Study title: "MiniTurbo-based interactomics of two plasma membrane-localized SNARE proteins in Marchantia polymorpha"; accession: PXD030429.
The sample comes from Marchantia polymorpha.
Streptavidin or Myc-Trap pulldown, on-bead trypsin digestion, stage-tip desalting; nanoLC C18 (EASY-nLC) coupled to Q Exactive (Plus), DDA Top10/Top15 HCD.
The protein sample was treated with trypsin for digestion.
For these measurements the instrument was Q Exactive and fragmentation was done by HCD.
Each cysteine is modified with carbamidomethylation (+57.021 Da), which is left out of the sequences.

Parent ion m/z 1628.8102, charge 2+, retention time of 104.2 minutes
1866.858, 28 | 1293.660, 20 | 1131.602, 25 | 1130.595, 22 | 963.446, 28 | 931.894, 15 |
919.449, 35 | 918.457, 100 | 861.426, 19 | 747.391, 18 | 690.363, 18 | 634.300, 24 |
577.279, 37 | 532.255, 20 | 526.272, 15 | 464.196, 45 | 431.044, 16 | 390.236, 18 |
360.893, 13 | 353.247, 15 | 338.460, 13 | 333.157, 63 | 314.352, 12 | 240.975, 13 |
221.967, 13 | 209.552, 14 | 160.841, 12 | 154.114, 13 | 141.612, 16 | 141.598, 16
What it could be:
- GFQMILSGELDSLPEQAFYLVGNIDEATAK (90%)
Modifications: none | Chemical formula: C146H226N34O48S | Theoretical neutral mass: 3255.6009 Da | Error: +1.5 ppm | Bond coverage: 12 of 29 | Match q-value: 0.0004 | Protein match: ATP synthase subunit beta, chloroplastic (atpB, P06284) | Location: 455-484 | Observed mass: 3255.606 Da | Order not shown by the fragments: G1-Q3, S7-E9, L10-F18, L20-V21, D25-E26, A27-K30
What each peak is:
390.236: y4
634.300: y6
747.391: y7
861.426: y8
918.457: y9
1130.595: y11
1293.660: y12
333.157: b3
464.196: b4
577.279: b5
690.363: b6
963.446: b9
1131.602: y11 iso1